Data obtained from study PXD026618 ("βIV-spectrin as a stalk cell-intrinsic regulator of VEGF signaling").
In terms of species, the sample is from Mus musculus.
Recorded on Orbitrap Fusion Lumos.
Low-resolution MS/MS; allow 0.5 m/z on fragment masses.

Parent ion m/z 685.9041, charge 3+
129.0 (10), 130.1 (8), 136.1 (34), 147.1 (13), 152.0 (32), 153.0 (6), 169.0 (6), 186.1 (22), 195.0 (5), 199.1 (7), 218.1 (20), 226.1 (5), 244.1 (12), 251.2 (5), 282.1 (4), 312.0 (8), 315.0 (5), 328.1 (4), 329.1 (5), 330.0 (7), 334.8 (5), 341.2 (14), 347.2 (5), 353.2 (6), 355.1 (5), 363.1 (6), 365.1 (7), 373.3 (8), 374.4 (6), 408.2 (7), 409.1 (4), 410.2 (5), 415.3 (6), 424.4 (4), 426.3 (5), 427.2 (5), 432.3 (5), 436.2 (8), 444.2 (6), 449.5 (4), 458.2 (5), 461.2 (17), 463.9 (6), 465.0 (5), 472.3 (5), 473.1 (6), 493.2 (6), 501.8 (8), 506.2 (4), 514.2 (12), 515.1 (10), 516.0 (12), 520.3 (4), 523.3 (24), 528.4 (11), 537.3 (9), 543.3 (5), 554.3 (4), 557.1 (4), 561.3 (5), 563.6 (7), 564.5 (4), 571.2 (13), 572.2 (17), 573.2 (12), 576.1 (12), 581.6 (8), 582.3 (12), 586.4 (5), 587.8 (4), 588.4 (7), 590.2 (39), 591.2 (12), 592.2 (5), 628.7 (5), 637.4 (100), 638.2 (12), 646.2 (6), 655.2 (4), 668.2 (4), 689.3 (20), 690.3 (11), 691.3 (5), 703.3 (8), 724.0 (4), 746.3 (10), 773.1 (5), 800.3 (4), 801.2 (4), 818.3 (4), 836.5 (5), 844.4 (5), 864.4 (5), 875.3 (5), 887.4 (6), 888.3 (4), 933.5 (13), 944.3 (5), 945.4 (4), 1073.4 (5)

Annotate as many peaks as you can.
129.0 = y1-H2O, 147.1 = y1, 169.0 = b2-NH3, 186.1 = b2, 218.1 = y2, 329.1 = y3-H2O, 347.2 = y3, 365.1 = b7-H3PO4^2+, 436.2 = b4, 461.2 = y4, 572.2 = y5-H2O, 590.2 = y5, 591.2 = y5 isotope, 689.3 = y6, 690.3 = y6 isotope, 818.3 = y7

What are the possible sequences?
GQLHGS(ph)S(ph)DES(ph)EVENEAK
Probability correct: 99%

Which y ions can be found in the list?
y1, y2, y3, y4, y5, y6 and y7.

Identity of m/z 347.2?
The peak at m/z 347.2 comes from y3, that is, the last 3 residues (EAK), charge 1+.